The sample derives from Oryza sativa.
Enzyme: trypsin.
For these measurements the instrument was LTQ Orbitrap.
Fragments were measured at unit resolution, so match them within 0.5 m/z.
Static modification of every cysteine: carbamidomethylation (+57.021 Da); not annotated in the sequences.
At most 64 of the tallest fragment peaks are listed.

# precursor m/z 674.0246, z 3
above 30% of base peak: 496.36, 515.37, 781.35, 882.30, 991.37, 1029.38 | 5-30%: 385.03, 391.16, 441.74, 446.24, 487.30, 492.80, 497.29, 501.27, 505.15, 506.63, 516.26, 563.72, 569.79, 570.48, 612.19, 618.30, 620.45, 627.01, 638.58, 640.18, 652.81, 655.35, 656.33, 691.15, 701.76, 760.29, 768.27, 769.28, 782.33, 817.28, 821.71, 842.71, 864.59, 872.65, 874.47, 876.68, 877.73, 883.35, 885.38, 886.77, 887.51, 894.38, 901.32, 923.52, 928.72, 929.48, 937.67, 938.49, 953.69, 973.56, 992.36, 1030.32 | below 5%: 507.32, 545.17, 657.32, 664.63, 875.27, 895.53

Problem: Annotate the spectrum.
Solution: y4 at 505.15, y6 +YL at 781.35, y7 +I at 894.38, y8 +P at 991.37, y8++ at 496.36, y9++ +F at 569.79, y13++ at 821.71, b5 at 655.35, b6 +I at 768.27, b7 +N at 882.30, b8 +F at 1029.38, b8++ at 515.37, b9++ +P at 563.72, b10++ +I at 620.45, b11++ +Y at 701.76, b14++ +LWA at 886.77, b15++ or y15-H2O++ at 937.67, b6 13C at 769.28, y6 13C at 782.33, b7 13C at 883.35, y7 13C at 895.53, y8 13C at 992.36, b8 13C at 1030.32

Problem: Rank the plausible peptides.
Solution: KYSEFINFPIYLWATK
Conf.: 99%